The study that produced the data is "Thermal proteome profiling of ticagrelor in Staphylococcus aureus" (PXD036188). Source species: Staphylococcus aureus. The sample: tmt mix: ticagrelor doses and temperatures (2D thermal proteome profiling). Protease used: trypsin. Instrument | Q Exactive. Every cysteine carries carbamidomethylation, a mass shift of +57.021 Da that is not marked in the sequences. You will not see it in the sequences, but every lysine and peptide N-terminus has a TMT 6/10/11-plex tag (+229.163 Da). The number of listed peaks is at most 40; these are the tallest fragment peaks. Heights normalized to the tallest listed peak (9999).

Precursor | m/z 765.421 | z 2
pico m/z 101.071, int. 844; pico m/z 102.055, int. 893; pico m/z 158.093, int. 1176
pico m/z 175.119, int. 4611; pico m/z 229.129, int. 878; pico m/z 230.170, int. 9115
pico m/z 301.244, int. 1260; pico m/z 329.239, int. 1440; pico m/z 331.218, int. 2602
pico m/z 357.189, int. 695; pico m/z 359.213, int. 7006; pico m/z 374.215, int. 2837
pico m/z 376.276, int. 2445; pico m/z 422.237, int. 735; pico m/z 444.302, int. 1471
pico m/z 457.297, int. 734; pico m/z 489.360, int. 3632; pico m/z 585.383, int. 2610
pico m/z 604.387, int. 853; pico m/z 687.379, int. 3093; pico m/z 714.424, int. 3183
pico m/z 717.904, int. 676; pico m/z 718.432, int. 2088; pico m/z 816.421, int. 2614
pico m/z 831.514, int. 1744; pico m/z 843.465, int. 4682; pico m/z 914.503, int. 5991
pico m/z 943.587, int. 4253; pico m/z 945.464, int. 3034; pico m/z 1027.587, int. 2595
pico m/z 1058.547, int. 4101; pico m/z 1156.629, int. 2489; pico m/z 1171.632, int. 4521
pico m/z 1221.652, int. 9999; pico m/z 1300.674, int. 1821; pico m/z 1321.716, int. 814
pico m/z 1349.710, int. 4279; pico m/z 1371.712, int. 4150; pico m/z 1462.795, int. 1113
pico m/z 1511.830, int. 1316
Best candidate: EIIEEALEQAR
Assignment confidence: 99%
Modifications: only the fixed ones; Molecular formula: C63[13C]4H113N16[15N]O23; Theoretical neutral mass: 1528.8300 Da; Explained intensity: 62%; Bond coverage: 9 of 10; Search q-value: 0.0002; From protein: Polyribonucleotide nucleotidyltransferase (pnp, Q99UJ8)
Peak labels: y1 at 175.12 | y3 at 374.22 | y6 at 687.38 | y7 at 816.42 | y8 at 945.46 | y9 at 1058.55 | y10 at 1171.63 | b1 at 359.21 | b3 at 585.38 | b4 at 714.42 | b5 at 843.47 | b6 at 914.50 | b7 at 1027.59 | b8 at 1156.63 | y1-NH3 at 158.09 | y2-NH3 at 229.13 | y3-NH3 at 357.19 | a1 at 331.22 | a2 at 444.30 | Q immonium at 101.07 | E immonium at 102.06 | cleaved tag at 230.17